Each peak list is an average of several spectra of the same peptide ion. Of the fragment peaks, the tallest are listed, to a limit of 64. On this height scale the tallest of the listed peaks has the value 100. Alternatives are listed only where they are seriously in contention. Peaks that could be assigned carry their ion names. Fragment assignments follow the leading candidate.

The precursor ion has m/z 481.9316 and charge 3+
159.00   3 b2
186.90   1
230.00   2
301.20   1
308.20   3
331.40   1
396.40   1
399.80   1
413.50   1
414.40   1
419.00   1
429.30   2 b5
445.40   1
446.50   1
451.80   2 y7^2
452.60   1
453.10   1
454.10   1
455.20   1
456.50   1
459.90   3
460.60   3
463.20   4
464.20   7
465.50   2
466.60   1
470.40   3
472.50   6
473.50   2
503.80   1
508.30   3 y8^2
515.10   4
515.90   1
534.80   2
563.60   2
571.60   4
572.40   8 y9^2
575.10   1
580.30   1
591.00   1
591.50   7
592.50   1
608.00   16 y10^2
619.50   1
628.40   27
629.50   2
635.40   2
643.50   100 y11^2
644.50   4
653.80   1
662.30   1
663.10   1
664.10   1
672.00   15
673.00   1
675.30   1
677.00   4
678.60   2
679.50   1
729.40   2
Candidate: SAAAQIVEEELKR (99%)
Elemental formula: C61H106N18O22
Source protein: Pre-mRNA-splicing factor cwf7 (cwf7, Q9USV3)
Protein positions: 23-35
Species: Schizosaccharomyces pombe

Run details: Sample species: Schizosaccharomyces pombe. Fragmentation mode: CID. Fragment tolerance: 0.5 m/z.